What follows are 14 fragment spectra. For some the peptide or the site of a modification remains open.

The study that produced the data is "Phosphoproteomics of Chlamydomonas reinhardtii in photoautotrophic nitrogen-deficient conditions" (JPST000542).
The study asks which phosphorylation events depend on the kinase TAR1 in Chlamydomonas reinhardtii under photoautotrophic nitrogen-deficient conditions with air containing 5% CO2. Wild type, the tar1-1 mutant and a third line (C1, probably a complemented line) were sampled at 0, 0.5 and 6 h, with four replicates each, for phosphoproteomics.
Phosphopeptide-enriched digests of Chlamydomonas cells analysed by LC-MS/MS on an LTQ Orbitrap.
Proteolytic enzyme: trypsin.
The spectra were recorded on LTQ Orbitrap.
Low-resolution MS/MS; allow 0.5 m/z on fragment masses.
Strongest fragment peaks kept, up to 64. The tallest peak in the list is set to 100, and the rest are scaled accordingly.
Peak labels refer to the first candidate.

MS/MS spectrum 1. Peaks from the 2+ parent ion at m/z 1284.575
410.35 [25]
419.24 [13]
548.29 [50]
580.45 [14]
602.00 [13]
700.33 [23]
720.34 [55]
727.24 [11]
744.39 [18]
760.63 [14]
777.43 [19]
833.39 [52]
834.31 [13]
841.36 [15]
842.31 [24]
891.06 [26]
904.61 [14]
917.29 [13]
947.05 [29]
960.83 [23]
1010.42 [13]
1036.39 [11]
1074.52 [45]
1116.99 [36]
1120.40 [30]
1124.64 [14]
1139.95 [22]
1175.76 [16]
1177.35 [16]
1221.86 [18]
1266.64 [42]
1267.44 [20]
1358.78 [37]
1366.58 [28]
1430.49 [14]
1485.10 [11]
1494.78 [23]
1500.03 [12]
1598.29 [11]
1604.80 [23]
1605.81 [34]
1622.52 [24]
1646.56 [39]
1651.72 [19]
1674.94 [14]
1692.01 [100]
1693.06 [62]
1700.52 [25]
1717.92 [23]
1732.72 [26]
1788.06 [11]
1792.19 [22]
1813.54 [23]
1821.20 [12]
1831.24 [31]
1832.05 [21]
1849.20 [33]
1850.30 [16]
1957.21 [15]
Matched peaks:
548.29: y4
720.34: y6
833.39: y7
1074.52: y9
1692.01: y14
1366.58: b13
1494.78: b14
1120.40: b11-H2O or y19++
834.31: y7 iso1
1693.06: y14 iso1
Peptide call: NSAGTEM[Oxidation]AVTC[Carbamidomethyl]EVQQLLGDNC[Carbamidomethyl]VR - 0.90

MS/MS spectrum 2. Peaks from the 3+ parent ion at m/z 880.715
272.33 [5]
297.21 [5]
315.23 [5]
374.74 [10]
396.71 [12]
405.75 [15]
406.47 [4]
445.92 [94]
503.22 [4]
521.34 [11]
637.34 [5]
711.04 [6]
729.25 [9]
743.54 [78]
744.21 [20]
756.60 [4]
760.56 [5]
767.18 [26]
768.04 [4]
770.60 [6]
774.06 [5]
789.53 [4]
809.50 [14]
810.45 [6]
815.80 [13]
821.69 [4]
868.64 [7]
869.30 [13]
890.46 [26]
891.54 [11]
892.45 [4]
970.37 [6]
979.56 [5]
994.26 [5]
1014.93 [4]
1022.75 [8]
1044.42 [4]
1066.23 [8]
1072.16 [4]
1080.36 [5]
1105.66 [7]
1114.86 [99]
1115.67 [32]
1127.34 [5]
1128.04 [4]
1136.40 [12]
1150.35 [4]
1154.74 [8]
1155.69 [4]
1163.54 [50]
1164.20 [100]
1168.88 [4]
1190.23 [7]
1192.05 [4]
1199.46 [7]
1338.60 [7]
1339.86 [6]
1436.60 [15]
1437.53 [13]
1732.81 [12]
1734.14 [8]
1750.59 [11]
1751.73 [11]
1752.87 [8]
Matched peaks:
272.33: y2
637.34: y5
890.46: y7
445.92: y7++
774.06: y13++
1114.86: y20++
1163.54: y21++
315.23: b4
1750.59: b18
396.71: y7-H3PO4++
760.56: y14-H3PO4++
1022.75: y19-H3PO4++
1066.23: y20-H3PO4++
1150.35: y22-H3PO4++
767.18: y22-H3PO4+++
297.21: b4-H2O
1732.81: b18-H2O
1136.40: b23-H3PO4++
743.54: y21-H3PO4+++ or y20+++
809.50: y14++ or b17-H2O++
891.54: y7 iso1
1751.73: b18 iso1
Peptide call: AATAPSGS[Phospho]ENGAVAIEEDPRPTS[Phospho]PR - 0.75 or AATAPS[Phospho]GSENGAVAIEEDPRPTS[Phospho]PR - 0.15 or AATAPSGS[Phospho]ENGAVAIEEDPRPT[Phospho]SPR - 0.10
Localization is not certain.

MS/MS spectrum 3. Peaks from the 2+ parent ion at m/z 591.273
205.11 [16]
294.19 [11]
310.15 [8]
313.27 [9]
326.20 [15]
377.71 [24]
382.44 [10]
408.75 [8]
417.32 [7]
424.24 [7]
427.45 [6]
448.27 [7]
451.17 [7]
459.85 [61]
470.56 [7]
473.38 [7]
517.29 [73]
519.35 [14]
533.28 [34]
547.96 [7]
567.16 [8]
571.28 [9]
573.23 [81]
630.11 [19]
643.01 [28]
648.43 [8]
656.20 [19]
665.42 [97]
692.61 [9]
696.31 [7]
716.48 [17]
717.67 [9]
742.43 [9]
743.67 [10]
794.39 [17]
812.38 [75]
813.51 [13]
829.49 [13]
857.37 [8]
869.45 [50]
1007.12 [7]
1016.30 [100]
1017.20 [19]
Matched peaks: nothing assigned
Peptide call: no reliable match

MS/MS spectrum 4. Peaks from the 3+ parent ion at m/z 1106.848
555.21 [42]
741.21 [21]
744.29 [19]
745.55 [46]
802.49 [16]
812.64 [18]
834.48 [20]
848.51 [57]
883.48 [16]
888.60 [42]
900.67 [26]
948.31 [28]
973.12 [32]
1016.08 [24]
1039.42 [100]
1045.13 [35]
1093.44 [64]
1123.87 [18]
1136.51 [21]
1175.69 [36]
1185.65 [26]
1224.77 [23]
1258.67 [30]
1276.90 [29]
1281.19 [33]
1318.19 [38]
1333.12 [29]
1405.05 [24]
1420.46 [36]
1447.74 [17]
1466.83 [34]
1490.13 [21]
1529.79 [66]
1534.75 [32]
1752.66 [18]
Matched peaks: nothing assigned
Peptide call: none found

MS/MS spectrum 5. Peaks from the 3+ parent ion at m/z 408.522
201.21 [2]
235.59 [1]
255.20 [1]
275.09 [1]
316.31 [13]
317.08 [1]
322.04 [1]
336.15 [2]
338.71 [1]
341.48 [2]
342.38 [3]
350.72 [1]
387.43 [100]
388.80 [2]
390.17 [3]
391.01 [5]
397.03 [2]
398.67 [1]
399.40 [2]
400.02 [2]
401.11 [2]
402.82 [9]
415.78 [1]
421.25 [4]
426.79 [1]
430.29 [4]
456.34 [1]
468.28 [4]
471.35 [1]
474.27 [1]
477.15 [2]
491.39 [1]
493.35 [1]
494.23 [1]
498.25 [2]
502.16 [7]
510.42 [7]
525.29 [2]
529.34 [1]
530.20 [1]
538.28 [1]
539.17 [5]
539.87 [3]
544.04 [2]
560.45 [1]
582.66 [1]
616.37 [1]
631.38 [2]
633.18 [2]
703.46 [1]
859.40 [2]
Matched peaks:
468.28: y4
631.38: y5
316.31: y5++
430.29: y7++
510.42: y8++
421.25: y7-H2O++
402.82: precursor-H2O+++
Peptide call: M[Oxidation]GC[Carbamidomethyl]EVYHALK - 0.65

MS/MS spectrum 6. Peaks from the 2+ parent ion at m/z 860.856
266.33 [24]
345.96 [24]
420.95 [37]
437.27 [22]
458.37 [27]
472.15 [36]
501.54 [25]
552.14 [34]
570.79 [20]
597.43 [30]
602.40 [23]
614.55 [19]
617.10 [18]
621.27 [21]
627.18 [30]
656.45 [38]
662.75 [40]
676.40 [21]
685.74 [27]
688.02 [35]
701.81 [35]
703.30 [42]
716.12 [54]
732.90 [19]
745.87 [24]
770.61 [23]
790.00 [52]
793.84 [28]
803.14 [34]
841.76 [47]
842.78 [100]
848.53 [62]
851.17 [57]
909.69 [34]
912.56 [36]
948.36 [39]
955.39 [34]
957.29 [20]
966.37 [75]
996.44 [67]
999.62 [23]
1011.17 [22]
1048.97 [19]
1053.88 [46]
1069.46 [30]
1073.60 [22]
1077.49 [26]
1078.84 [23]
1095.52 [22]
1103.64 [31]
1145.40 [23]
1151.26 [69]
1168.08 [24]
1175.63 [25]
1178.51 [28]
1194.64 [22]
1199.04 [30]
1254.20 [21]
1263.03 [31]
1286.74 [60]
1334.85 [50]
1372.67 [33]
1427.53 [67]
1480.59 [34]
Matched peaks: nothing assigned
Peptide call: not identified

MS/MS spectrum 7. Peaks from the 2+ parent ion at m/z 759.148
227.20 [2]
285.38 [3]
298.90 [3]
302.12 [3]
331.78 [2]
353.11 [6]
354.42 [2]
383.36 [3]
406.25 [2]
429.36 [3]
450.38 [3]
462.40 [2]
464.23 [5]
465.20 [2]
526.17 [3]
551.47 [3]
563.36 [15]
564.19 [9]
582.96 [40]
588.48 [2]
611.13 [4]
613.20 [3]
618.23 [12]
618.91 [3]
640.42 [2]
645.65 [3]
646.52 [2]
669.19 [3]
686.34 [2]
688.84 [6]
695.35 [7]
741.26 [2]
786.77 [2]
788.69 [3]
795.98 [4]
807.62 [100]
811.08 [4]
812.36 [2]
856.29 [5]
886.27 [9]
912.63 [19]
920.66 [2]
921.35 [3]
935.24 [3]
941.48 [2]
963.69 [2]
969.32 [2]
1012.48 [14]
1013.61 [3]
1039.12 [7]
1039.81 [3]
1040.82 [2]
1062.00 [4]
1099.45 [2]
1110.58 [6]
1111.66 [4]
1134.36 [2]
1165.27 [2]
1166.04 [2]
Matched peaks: nothing assigned
Peptide call: unknown

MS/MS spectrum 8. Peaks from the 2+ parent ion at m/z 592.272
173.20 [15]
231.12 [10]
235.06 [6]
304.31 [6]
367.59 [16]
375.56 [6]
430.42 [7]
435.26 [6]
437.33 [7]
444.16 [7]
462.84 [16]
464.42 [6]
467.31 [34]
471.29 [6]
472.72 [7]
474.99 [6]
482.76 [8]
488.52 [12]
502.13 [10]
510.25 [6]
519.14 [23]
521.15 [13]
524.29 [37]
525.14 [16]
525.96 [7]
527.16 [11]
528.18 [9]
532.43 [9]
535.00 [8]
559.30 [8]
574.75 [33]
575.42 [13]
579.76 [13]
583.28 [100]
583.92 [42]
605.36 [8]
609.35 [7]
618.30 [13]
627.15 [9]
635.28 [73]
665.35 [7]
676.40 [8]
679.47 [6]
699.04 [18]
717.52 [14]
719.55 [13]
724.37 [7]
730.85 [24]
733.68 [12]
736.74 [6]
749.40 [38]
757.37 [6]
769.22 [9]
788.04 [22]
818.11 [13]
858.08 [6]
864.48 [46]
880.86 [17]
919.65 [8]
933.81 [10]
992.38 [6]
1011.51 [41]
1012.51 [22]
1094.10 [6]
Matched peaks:
304.31: y2
467.31: y3
635.28: y5
749.40: y6
864.48: y7
1011.51: y8
173.20: b2
435.26: b4
717.52: b7
992.38: b9-NH3
618.30: y5-NH3 or a6
583.28: precursor-H2O++
1012.51: y8 iso1
Peptide call: ATFDNPAYER - 0.90

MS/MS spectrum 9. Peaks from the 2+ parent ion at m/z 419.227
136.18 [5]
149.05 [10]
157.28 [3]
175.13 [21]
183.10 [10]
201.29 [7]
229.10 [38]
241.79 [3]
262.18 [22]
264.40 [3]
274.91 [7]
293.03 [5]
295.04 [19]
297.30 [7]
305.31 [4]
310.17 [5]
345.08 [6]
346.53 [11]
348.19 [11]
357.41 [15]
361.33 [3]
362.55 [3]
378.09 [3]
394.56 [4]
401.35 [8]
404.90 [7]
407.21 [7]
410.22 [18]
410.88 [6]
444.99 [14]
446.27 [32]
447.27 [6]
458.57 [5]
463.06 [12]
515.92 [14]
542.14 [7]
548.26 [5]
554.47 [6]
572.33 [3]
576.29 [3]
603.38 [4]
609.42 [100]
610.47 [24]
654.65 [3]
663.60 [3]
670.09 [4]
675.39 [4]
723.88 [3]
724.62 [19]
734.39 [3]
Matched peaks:
175.13: y1
262.18: y2
446.27: y4
609.42: y5
229.10: b2
576.29: b5
410.22: precursor-H2O++
136.18: immonium Y
447.27: y4 iso1
610.47: y5 iso1
Peptide call: LDYALSR - 0.90

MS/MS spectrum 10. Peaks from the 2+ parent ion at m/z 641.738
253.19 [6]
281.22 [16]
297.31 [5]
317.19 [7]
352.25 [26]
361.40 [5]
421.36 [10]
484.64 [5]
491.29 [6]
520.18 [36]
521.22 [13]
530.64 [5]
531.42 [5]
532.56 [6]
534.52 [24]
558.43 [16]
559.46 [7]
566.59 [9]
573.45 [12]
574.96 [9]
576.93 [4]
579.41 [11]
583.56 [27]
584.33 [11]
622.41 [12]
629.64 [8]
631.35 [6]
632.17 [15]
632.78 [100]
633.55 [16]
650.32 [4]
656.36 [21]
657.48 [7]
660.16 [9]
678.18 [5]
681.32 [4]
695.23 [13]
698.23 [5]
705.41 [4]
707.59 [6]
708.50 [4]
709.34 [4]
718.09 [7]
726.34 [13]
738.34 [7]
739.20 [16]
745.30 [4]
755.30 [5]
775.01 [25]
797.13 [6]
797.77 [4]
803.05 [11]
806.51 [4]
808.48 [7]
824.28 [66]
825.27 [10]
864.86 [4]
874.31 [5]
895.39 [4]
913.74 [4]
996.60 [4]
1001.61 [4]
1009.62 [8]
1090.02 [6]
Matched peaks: nothing assigned
Peptide call: unassigned

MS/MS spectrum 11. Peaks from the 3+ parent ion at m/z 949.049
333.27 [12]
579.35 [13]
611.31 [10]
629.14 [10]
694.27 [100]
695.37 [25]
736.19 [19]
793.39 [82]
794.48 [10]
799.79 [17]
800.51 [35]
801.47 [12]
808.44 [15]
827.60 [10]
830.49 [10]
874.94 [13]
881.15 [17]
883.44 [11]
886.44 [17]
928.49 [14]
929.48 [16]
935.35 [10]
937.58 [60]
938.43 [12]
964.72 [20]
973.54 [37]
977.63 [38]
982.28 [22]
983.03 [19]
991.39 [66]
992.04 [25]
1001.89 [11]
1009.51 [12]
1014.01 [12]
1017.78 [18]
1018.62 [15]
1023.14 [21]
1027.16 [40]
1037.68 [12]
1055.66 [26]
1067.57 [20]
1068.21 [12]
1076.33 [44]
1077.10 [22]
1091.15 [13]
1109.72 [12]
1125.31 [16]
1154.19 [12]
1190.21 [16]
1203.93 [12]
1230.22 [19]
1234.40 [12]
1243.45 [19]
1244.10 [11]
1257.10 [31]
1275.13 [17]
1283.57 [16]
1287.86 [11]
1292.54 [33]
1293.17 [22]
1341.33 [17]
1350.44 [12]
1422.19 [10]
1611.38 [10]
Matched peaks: nothing assigned
Peptide call: none found

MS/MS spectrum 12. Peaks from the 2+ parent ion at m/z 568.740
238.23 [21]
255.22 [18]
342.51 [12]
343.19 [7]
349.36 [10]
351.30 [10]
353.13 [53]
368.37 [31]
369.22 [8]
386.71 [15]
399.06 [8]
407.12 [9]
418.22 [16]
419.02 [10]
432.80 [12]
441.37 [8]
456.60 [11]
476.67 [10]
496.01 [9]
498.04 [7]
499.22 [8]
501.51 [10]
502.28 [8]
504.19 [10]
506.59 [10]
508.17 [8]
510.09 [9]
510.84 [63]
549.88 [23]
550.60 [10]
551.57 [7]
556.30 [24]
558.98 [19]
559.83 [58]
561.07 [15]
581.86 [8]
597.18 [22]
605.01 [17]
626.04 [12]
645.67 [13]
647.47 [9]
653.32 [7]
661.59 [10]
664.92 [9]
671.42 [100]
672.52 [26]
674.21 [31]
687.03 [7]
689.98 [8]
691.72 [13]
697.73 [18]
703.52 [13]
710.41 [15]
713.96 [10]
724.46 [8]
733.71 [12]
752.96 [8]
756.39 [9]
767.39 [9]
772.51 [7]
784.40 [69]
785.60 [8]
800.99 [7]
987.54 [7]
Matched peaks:
498.04: y4
349.36: y7++
784.40: y8
353.13: b3
710.41: b8
767.39: y8-NH3
255.22: b3-H3PO4
559.83: precursor-H2O++
Peptide call: S[Phospho]GKSAGAAIS[Phospho]K - 0.45 or SHQPHT[Phospho]HGR - 0.15
Different peptides fit this precursor.

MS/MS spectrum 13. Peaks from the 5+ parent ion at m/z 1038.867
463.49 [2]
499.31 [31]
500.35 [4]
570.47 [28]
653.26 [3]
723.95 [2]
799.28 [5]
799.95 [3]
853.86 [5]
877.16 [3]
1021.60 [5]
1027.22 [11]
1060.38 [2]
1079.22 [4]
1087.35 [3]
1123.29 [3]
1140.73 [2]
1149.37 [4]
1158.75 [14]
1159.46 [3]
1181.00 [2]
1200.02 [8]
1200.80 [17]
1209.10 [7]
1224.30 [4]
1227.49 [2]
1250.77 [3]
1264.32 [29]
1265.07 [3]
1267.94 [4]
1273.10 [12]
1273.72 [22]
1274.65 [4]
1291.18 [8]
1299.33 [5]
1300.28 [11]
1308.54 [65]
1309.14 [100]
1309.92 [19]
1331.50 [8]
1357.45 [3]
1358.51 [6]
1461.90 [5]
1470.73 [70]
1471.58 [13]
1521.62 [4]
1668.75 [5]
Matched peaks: nothing assigned
Peptide call: unidentified

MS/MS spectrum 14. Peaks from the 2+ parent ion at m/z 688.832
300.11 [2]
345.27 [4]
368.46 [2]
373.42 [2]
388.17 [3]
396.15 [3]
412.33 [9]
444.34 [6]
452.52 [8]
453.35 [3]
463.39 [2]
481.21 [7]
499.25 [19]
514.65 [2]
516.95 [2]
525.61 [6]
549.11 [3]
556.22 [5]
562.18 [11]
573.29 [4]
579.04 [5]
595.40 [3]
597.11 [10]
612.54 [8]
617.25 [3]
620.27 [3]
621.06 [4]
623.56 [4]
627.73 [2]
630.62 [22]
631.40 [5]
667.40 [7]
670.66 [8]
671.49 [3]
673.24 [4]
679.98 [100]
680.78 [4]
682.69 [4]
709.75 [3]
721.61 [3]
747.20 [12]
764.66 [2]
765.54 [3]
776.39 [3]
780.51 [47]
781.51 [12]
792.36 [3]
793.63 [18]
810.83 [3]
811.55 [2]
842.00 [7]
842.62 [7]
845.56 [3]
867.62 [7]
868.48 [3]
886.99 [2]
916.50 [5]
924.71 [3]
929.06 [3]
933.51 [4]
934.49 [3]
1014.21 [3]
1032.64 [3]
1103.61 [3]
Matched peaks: nothing assigned
Peptide call: no reliable match